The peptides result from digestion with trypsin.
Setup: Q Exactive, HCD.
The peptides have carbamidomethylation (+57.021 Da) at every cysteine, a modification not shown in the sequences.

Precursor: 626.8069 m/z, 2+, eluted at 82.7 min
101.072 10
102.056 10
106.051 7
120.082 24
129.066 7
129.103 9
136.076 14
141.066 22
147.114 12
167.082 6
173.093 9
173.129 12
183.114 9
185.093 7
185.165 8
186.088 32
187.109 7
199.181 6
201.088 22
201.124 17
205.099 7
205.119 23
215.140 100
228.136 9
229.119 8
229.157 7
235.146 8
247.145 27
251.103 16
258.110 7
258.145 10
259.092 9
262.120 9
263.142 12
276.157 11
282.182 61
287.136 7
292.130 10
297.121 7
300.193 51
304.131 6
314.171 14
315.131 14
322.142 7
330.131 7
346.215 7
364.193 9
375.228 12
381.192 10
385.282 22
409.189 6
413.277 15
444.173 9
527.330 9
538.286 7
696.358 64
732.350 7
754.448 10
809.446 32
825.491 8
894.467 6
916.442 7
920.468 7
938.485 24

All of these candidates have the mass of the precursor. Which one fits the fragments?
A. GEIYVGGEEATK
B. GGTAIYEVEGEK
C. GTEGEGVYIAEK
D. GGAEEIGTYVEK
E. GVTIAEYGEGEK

Result: D, GGAEEIGTYVEK. How many b and y ions does each candidate match? 1 for A, 3 for B, 2 for C, 10 for D and 3 for E.

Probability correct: 0.99
Identified fragments: 102.056 = Imm-E, 129.103 = y1-H2O, 136.076 = Imm-Y, 147.114 = y1, 186.088 = b3, 258.110 = GAE internal, 258.145 = y2-H2O, 276.157 = y2, 287.136 = a4, 297.121 = b4-H2O, 304.131 = GTY-H2O internal, 315.131 = b4, 322.142 = GTY internal, 330.131 = AEE internal, 375.228 = y3, 444.173 = b5, 538.286 = y4, 696.358 = y6, 809.446 = y7, 920.468 = y8-H2O, 938.485 = y8